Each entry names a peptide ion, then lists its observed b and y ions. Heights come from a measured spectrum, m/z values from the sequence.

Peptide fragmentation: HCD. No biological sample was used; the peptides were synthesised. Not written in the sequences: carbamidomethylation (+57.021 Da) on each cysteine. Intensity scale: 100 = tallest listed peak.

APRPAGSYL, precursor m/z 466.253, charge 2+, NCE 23
mz[132.102] = 45 "y1"
mz[169.097] = 1 "b2"
mz[295.165] = 26 "y2"
mz[319.174] = 6 "b7^2"
mz[325.198] = 7 "b3"
mz[382.197] = 1 "y3"
mz[400.706] = 19 "b8^2"
mz[430.735] = 7 "y8^2"
mz[493.288] = 4 "b5"
mz[550.310] = 8 "b6"
mz[607.309] = 6 "y6"
mz[637.342] = 75 "b7"
mz[763.410] = 4 "y7"
mz[800.405] = 100 "b8"
mz[860.462] = 2 "y8"

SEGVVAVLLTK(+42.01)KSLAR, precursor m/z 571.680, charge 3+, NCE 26
mz[175.119] = 1 "y1"
mz[217.082] = 19 "b2"
mz[246.156] = 1 "y2"
mz[274.103] = 13 "b3"
mz[373.172] = 7 "b4"
mz[423.264] = 2 "y7^2"
mz[472.240] = 1 "b5"
mz[479.806] = 3 "y8^2"
mz[536.348] = 7 "y9^2"
mz[574.367] = 3 "y5"
mz[585.882] = 11 "y10^2"
mz[621.401] = 36 "y11^2"
mz[670.935] = 71 "y12^2"
mz[720.469] = 6 "y13^2"
mz[744.473] = 2 "y6"
mz[748.980] = 100 "y14^2"
mz[813.501] = 4 "y15^2"
mz[845.520] = 5 "y7"
mz[958.604] = 5 "y8"
mz[1071.688] = 4 "y9"

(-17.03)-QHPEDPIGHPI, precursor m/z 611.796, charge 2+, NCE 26
mz[229.155] = 88 "y2"
mz[249.098] = 100 "b2"
mz[346.151] = 4 "b3"
mz[366.214] = 5 "y3"
mz[423.235] = 11 "y4"
mz[475.194] = 9 "b4"
mz[487.751] = 60 "y9^2"
mz[497.723] = 24 "b9^2"
mz[536.319] = 1 "y5"
mz[546.249] = 5 "b10^2"
mz[590.221] = 59 "b5"
mz[633.372] = 58 "y6"
mz[687.273] = 3 "b6"
mz[748.399] = 13 "y7"
mz[800.357] = 8 "b7"
mz[857.379] = 9 "b8"
mz[877.441] = 7 "y8"
mz[974.494] = 87 "y9"
mz[994.438] = 48 "b9"

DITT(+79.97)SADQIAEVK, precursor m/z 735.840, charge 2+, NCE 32
mz[147.113] = 55 "y1"
mz[229.118] = 100 "b2"
mz[246.181] = 62 "y2"
mz[330.166] = 33 "b3"
mz[375.224] = 34 "y3"
mz[446.261] = 75 "y4"
mz[559.345] = 25 "y5"
mz[687.404] = 28 "y6"
mz[802.430] = 77 "y7"
mz[873.468] = 93 "y8"
mz[960.500] = 84 "y9"
mz[1141.514] = 8 "y10"
mz[1242.561] = 12 "y11"

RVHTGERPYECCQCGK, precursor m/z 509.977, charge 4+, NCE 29
mz[147.113] = 23 "y1"
mz[197.121] = 46 "b3^2"
mz[204.134] = 23 "y2"
mz[247.645] = 23 "b4^2"
mz[256.177] = 15 "b2"
mz[364.165] = 31 "y3"
mz[393.236] = 62 "b3"
mz[406.646] = 15 "y6^2"
mz[409.207] = 15 "b10^3"
mz[462.551] = 23 "b11^3"
mz[492.223] = 38 "y4"
mz[515.894] = 8 "b12^3"
mz[548.786] = 15 "b9^2"
mz[548.890] = 15 "y13^3"
mz[613.307] = 69 "b10^2"
mz[652.254] = 46 "y5"
mz[693.323] = 54 "b11^2"
mz[743.797] = 23 "y11^2"
mz[772.308] = 100 "y12^2"
mz[773.338] = 38 "b12^2"
mz[812.285] = 23 "y6"
mz[822.832] = 62 "y13^2"
mz[837.367] = 15 "b13^2"

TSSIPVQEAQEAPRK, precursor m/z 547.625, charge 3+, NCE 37
mz[147.113] = 11 "y1"
mz[189.087] = 17 "b2"
mz[276.119] = 16 "b3"
mz[400.225] = 2 "y7^2"
mz[400.267] = 30 "y3"
mz[471.304] = 42 "y4"
mz[528.775] = 17 "y9^2"
mz[578.309] = 12 "y10^2"
mz[600.346] = 29 "y5"
mz[626.836] = 100 "y11^2"
mz[683.378] = 6 "y12^2"
mz[728.405] = 37 "y6"
mz[799.442] = 59 "y7"
mz[928.485] = 67 "y8"
mz[1056.543] = 79 "y9"
mz[1155.612] = 21 "y10"
mz[1252.664] = 17 "y11"

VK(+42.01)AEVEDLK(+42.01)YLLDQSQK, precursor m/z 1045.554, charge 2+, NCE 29
mz[147.113] = 4 "y1"
mz[270.181] = 100 "b2"
mz[275.171] = 4 "y2"
mz[341.218] = 49 "b3"
mz[362.203] = 21 "y3"
mz[470.261] = 53 "b4"
mz[490.262] = 29 "y4"
mz[569.329] = 16 "b5"
mz[605.289] = 51 "y5"
mz[698.372] = 8 "b6"
mz[718.373] = 48 "y6"
mz[813.399] = 11 "b7"
mz[831.457] = 41 "y7"
mz[908.472] = 2 "b15^2"
mz[926.483] = 8 "b8"
mz[994.520] = 70 "y8"
mz[996.020] = 2 "y16^2"
mz[1096.589] = 11 "b9"
mz[1164.626] = 40 "y9"
mz[1259.652] = 7 "b10"
mz[1277.710] = 23 "y10"
mz[1372.736] = 2 "b11"
mz[1392.737] = 31 "y11"
mz[1521.780] = 48 "y12"
mz[1620.848] = 22 "y13"
mz[1749.891] = 15 "y14"
mz[1820.928] = 30 "y15"

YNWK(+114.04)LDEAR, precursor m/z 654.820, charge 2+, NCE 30
mz[175.119] = 8 "y1"
mz[246.156] = 26 "y2"
mz[278.114] = 39 "b2"
mz[375.199] = 22 "y3"
mz[423.227] = 2 "y6^2"
mz[464.193] = 8 "b3"
mz[490.226] = 37 "y4"
mz[516.267] = 74 "y7^2"
mz[573.289] = 14 "y8^2"
mz[603.310] = 100 "y5"
mz[706.331] = 5 "b4"
mz[819.415] = 3 "b5"
mz[845.448] = 68 "y6"
mz[1031.527] = 66 "y7"
mz[1063.484] = 2 "b7"
mz[1145.570] = 11 "y8"

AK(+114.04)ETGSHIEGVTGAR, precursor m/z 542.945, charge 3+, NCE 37
mz[175.119] = 12 "y1"
mz[246.156] = 1 "y2"
mz[303.178] = 7 "y3"
mz[314.182] = 6 "b2"
mz[404.225] = 16 "y4"
mz[413.196] = 4 "b7^2"
mz[443.225] = 4 "b3"
mz[470.254] = 19 "y9^2"
mz[503.294] = 6 "y5"
mz[513.770] = 5 "y10^2"
mz[542.281] = 10 "y11^2"
mz[560.315] = 55 "y6"
mz[592.805] = 27 "y12^2"
mz[657.326] = 26 "y13^2"
mz[688.326] = 4 "b6"
mz[689.358] = 100 "y7"
mz[778.395] = 2 "y14^2"
mz[802.442] = 54 "y8"
mz[825.385] = 4 "b7"
mz[939.501] = 8 "y9"
mz[1026.533] = 3 "y10"
mz[1083.554] = 6 "y11"
mz[1184.602] = 2 "y12"

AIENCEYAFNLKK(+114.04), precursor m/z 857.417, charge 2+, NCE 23
mz[185.128] = 26 "b2"
mz[261.156] = 53 "y1"
mz[314.171] = 11 "b3"
mz[389.251] = 41 "y2"
mz[428.214] = 13 "b4"
mz[502.335] = 22 "y3"
mz[588.245] = 15 "b5"
mz[616.378] = 40 "y4"
mz[700.835] = 42 "y10^2"
mz[717.287] = 14 "b6"
mz[763.446] = 67 "y5"
mz[765.356] = 100 "y11^2"
mz[821.898] = 14 "y12^2"
mz[834.483] = 68 "y6"
mz[880.351] = 17 "b7"
mz[951.388] = 17 "b8"
mz[997.547] = 68 "y7"
mz[1098.456] = 13 "b9"
mz[1126.589] = 45 "y8"
mz[1212.499] = 17 "b10"
mz[1286.620] = 27 "y9"
mz[1325.583] = 19 "b11"
mz[1400.663] = 32 "y10"
mz[1529.705] = 14 "y11"

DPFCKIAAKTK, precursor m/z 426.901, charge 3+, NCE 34
mz[147.113] = 45 "y1"
mz[213.087] = 20 "b2"
mz[224.150] = 3 "y4^2"
mz[248.160] = 43 "y2"
mz[259.668] = 11 "y5^2"
mz[316.211] = 2 "y6^2"
mz[324.644] = 2 "b5^2"
mz[360.155] = 13 "b3"
mz[376.255] = 19 "y3"
mz[380.258] = 7 "y7^2"
mz[447.293] = 47 "y4"
mz[460.273] = 54 "y8^2"
mz[518.330] = 100 "y5"
mz[520.186] = 12 "b4"
mz[533.807] = 61 "y9^2"
mz[582.334] = 16 "y10^2"
mz[631.414] = 37 "y6"
mz[648.281] = 6 "b5"
mz[759.509] = 20 "y7"
mz[919.539] = 5 "y8"

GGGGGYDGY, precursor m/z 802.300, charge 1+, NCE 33
mz[115.050] = 10 "b2"
mz[172.072] = 24 "b3"
mz[182.081] = 35 "y1"
mz[229.093] = 45 "b4"
mz[239.103] = 29 "y2"
mz[286.115] = 100 "b5"
mz[354.130] = 28 "y3"
mz[449.178] = 42 "b6"
mz[517.193] = 18 "y4"
mz[564.205] = 34 "b7"
mz[621.226] = 15 "b8"
mz[688.257] = 10 "y7"